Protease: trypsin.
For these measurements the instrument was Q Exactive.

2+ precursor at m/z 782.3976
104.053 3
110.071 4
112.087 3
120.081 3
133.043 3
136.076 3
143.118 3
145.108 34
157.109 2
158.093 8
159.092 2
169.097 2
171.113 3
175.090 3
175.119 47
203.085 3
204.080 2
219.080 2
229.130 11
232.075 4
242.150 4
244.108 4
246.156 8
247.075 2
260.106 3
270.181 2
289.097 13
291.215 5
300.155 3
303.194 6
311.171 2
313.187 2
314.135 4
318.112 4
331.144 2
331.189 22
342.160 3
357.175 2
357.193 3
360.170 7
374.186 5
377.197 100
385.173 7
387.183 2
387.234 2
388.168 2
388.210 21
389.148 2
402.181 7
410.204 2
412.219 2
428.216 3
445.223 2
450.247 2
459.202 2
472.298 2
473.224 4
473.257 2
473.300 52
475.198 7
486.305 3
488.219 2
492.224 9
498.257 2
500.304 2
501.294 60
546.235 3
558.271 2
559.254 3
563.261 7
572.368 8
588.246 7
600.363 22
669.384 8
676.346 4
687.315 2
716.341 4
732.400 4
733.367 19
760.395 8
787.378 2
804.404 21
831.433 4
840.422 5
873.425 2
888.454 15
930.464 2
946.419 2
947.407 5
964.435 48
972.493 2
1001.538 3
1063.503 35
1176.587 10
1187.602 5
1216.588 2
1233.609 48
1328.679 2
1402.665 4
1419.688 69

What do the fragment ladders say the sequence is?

The precursor m/z of 782.3976 at charge 2+ translates to a neutral mass of 1562.781 Da.

With water plus a proton (19.018) as the starting point, the y ladder from the C-terminus reads:
y1 175.119: +156.101 = R
y2 246.156: +71.037 = A
y3 377.197: +131.041 = M
y4 492.224: +115.027 = D
y5 563.261: +71.037 = A
y6 676.346: +113.085 = L/I
y7 733.367: +57.021 = G
y8 804.404: +71.037 = A
y9 964.435: +160.031 = C(+57.02)
y10 1063.503: +99.068 = V
y11 1176.587: +113.084 = L/I
y12 1233.609: +57.022 = G
Last y ion to MH+: 330.18 = W with the terminal +144.10

b ions, from the N-terminus, starting at a proton (1.007):
b1 331.189: +330.182 = W with the terminal +144.10
b2 388.210: +57.021 = G
b3 501.294: +113.084 = L/I
b4 600.363: +99.069 = V
b5 760.395: +160.032 = C(+57.02)
b6 831.433: +71.038 = A
b7 888.454: +57.021 = G
b8 1001.538: +113.084 = L/I
b? 1187.602: +186.064 = maybe W, or A + D, or E + G; order not shown
Taking water and the last b ion from MH+ leaves 358.18 = residues left unassigned

The assignment is (itraq4)-WGLVC(cam)AGLADMAR, and calculation gives its mass as 1562.782 Da. These steps cannot tell L from I.

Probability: 99%
Fragment annotation: 175.119 -> y1 | 246.156 -> y2 | 377.197 -> y3 | 492.224 -> y4 | 563.261 -> y5 | 676.346 -> y6 | 733.367 -> y7 | 804.404 -> y8 | 964.435 -> y9 | 1063.503 -> y10 | 1176.587 -> y11 | 1233.609 -> y12 | 331.189 -> b1 | 388.210 -> b2 | 501.294 -> b3 | 600.363 -> b4 | 760.395 -> b5 | 831.433 -> b6 | 888.454 -> b7 | 1001.538 -> b8 | 1187.602 -> b10 | 157.109 -> y1-H2O | 158.093 -> y1-NH3 | 229.130 -> y2-NH3 | 360.170 -> y3-NH3 | 475.198 -> y4-NH3 | 546.235 -> y5-NH3 | 716.341 -> y7-NH3 | 787.378 -> y8-NH3 | 946.419 -> y9-H2O | 947.407 -> y9-NH3 | 1216.588 -> y12-NH3 | 303.194 -> a1 | 473.300 -> a3 | 572.368 -> a4 | 732.400 -> a5 | 143.118 -> int. GL-CO | 171.113 -> int. GL | 175.090 -> int. MA-CO | 203.085 -> int. MA | 204.080 -> int. C(cam)A-CO | 219.080 -> int. DM-CO | 232.075 -> int. C(cam)A | 242.150 -> int. AGL | 247.075 -> int. DM | 260.106 -> int. VC(cam) | 270.181 -> int. GLV | 289.097 -> int. C(cam)AG | 300.155 -> int. LAD | 313.187 -> int. AGLA | 318.112 -> int. ADM | 331.144 -> int. VC(cam)A | 357.175 -> int. GLAD | 388.168 -> int. VC(cam)AG | 389.148 -> int. ADMA | 402.181 -> int. C(cam)AGL | 104.053 -> Imm-M | 112.087 -> Imm-R-NH3 | 133.043 -> Imm-C(cam) | 159.092 -> Imm-W | 145.108 -> cleaved tag